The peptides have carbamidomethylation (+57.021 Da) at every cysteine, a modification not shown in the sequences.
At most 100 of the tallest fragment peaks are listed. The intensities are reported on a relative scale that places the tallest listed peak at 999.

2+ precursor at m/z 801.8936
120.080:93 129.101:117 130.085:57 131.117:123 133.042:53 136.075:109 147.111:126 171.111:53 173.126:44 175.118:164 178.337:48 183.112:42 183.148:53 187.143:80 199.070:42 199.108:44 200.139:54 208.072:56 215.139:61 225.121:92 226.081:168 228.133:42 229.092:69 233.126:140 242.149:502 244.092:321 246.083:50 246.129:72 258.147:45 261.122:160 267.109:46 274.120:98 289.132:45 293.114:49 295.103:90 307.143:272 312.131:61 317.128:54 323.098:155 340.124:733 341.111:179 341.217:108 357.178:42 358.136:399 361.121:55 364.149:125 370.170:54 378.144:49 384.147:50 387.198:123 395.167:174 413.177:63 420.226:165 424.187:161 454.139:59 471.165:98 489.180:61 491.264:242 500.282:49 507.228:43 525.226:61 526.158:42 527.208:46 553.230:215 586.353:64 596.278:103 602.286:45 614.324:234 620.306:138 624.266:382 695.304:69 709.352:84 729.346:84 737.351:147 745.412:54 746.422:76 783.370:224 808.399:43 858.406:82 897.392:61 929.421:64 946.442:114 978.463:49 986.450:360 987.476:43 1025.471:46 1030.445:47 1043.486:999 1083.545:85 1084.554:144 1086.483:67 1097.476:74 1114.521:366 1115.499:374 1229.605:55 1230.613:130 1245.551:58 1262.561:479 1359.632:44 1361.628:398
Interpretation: IQVFEGAEDNLPDR
Estimated probability: 99%
Mods: none
Formula: C69H107N19O25
Precursor mass error: +2.6 ppm
Intensity explained: 25%
What each peak is:
175.118 y1
387.198 y3
500.282 y4
614.324 y5
729.346 y6
929.421 y8
986.450 y9
1115.499 y10
1262.561 y11
1361.628 y12
242.149 b2
341.217 b3
370.170 y3-NH3
1097.476 y10-H2O
225.121 b2-NH3
120.080 immonium F
Further peaks fit a co-eluting peptide: ENNMAPYYEALCK [z=2] - y1 147.111, b2 244.092, y2 307.143, b3 358.136, y3 420.226, y4 491.264, y5 620.306, y6 783.370, y8 1043.486, y9 1114.521

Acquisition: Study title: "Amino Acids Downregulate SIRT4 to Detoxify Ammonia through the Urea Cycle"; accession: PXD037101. The sample originates from Mus musculus. Recorded for this sample: material: liver; extract: carbamyl-lysine peptide immunoenrichment. Digested with trypsin. MS/MS on Orbitrap Fusion Lumos, fragmentation by HCD.